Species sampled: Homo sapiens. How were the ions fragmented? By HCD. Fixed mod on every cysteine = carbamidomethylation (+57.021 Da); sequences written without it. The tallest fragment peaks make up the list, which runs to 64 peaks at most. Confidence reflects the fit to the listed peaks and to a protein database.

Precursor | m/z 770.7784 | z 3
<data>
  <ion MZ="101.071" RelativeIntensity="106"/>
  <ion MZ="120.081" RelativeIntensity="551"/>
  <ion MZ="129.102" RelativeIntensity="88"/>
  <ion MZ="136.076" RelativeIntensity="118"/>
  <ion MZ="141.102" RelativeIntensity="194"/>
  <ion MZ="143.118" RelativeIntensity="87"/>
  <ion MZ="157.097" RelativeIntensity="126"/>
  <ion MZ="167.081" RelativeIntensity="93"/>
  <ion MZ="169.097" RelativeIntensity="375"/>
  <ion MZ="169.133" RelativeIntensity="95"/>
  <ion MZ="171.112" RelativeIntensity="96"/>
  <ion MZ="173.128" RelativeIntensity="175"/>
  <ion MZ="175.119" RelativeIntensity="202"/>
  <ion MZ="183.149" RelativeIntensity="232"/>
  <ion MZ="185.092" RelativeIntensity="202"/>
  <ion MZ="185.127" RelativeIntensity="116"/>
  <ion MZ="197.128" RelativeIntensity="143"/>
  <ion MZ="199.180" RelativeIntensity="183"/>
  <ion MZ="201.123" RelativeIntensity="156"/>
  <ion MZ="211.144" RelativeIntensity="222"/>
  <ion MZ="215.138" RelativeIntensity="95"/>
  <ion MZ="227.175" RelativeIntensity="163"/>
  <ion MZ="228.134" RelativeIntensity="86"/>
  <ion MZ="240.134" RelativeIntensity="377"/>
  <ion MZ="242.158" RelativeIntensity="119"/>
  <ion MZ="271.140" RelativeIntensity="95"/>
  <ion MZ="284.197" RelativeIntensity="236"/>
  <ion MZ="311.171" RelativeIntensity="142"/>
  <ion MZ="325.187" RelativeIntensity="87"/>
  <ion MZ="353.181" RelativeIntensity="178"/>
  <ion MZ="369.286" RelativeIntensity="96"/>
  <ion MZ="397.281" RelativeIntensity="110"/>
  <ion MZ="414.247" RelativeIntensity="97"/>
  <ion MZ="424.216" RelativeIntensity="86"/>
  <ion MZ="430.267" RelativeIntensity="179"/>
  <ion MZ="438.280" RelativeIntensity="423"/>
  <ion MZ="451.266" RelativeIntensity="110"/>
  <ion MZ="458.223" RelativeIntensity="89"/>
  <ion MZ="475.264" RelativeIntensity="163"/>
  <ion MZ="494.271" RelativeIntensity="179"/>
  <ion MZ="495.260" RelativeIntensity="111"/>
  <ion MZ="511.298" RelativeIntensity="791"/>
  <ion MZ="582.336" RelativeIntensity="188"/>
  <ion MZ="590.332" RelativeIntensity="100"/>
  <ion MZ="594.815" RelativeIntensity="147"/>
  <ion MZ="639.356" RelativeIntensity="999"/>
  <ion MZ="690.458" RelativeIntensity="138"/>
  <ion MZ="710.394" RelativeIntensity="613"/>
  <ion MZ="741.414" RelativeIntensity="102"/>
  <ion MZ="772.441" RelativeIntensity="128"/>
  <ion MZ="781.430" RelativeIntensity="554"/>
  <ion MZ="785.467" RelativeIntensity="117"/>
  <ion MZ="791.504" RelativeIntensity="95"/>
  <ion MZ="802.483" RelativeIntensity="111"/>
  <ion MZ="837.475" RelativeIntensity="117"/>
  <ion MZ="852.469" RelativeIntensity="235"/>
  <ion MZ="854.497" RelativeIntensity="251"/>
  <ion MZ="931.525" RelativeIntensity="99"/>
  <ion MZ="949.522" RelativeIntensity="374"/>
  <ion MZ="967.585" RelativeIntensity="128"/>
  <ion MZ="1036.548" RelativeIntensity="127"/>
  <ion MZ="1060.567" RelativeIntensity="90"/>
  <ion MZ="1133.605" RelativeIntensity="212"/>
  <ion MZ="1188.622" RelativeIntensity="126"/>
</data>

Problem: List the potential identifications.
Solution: LLGLLTNELPLPSPAAAGAPPAAR, 0.99

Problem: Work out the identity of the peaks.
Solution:
* 639.356 = y7
* 511.298 = y5
* 710.394 = y8
* 781.430 = y9
* 240.134 = internal PAA
* 169.097 = internal PA
* 949.522 = y11
* 854.497 = b8
* 284.197 = b3
* 852.469 = y10
* 183.149 = internal LP-CO
* 211.144 = internal LP
* 1133.605 = y13
* 185.092 = internal PS
* 175.119 = y1
* 141.102 = internal PA-CO
* 582.336 = y6
* 199.180 = a2
* 494.271 = y5-NH3
* 353.181 = internal PSPA
* 475.264 = y11(2+)
* 227.175 = b2
* 197.128 = internal LT-H2O
* 311.171 = internal PAAA
* 967.585 = b9
* 1036.548 = y12
* 157.097 = internal PS-CO
* 837.475 = b8-NH3
* 397.281 = b4
* 414.247 = y4
* 171.112 = internal LG
* 369.286 = a4
* 215.138 = internal LT
* 271.140 = internal AAAG
* 167.081 = internal PS-H2O
* 458.223 = internal LTNE
* 143.118 = internal LG-CO
* 424.216 = internal PSPAA

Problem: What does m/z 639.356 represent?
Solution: mz=639.356; ion=y7; description=the last 7 residues (GAPPAAR), charge 1+